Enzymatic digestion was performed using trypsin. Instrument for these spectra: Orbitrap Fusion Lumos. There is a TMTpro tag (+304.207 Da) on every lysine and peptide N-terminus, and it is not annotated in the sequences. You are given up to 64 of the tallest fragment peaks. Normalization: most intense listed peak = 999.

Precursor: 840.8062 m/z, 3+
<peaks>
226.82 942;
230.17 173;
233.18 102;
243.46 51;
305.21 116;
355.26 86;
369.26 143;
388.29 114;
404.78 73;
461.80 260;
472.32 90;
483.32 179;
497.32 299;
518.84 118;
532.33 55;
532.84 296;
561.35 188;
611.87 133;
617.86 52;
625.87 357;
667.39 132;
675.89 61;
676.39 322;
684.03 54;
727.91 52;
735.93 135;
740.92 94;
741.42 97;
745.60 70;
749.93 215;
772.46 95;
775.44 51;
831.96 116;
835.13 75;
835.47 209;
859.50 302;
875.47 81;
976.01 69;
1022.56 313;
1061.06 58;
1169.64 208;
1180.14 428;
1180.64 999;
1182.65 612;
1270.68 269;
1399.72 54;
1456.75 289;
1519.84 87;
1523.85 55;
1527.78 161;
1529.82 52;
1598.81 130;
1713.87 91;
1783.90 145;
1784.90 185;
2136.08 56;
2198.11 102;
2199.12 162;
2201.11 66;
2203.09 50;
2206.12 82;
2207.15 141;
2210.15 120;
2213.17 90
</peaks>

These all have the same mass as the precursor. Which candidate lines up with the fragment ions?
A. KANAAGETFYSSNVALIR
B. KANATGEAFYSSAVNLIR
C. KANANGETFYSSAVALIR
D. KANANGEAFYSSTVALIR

KANAAGETFYSSNVALIR (A).

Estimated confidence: very high
Ion assignments: 625.87 b7++, 676.39 b8++, 1022.56 y9, 859.50 y8, 497.32 b4++, 532.84 b5++, 1456.75 y13, 1270.68 y11, 461.80 b3++, 749.93 b9++, 835.47 p-NH3+++ isotope, 1169.64 y10, 561.35 b6++, 1784.90 y17 isotope, 1527.78 y14, 1783.90 y17, 369.26 b1++, 667.39 b8-H2O++, 1598.81 y15, 305.21 whole tag, 741.42 b9-NH3++, 772.46 y7, 740.92 b9-H2O++, 472.32 y4, 835.13 p-NH3+++, 404.78 b2++, 1399.72 y12